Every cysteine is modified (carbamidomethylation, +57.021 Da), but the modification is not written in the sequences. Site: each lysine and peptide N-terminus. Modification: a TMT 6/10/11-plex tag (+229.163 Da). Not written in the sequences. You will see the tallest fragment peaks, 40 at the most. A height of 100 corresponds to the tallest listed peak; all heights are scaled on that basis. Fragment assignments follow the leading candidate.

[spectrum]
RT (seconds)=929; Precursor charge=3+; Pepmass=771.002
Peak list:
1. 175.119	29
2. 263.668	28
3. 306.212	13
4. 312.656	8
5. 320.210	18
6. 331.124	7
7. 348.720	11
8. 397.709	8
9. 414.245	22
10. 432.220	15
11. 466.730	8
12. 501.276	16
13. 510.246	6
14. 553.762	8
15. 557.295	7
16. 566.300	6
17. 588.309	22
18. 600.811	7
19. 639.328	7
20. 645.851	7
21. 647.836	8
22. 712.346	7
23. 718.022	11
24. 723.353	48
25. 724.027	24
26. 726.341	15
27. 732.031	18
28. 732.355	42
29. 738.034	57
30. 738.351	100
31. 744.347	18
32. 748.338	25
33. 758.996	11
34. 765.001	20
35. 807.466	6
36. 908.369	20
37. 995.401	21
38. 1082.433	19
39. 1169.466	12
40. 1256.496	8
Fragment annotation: 175.119: y1 +R, 414.245: y4 +PAA, 501.276: y5 +S, 588.309: y6 +S, 748.338: y7 +C, 908.369: y8 +C, 995.401: y9 +S, 1082.433: y10 +S, 1169.466: y11 +S, 1256.496: y12 +S, 312.656: b3++ +RAS(ph), 397.709: b5++ +IG, 263.668: b3-H3PO4++, 320.210: b4-H3PO4++, 348.720: b5-H3PO4++, 432.220: b6-H2O++, 566.300: b10-H3PO4++, 738.351: parent-H3PO4+++, 765.001: parent-H2O+++
Rank 1: RAS(ph)IGSSSSSSSCCSSPAAR
Confidence in the match: 99%
Mods: phosphorylation on S3
Intensity explained: 55%
Bond coverage: 12 of 19
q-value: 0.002
From protein: Cordon-bleu protein-like 1b (cobll1b, A0A8M6Z2T6)
Position in protein: 877-896
Protein's organism: Danio rerio
Residues the ladder does not order: R1-S3, I4-G5, P17-A19

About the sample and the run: The sample comes from Danio rerio. Recorded for this sample: material: liver; extract: IMAC phosphopeptide enrichment; tmt mix: wild type and elovl6 knockout livers. Proteolysis: trypsin. Instrument = Q Exactive Plus; fragmentation = HCD.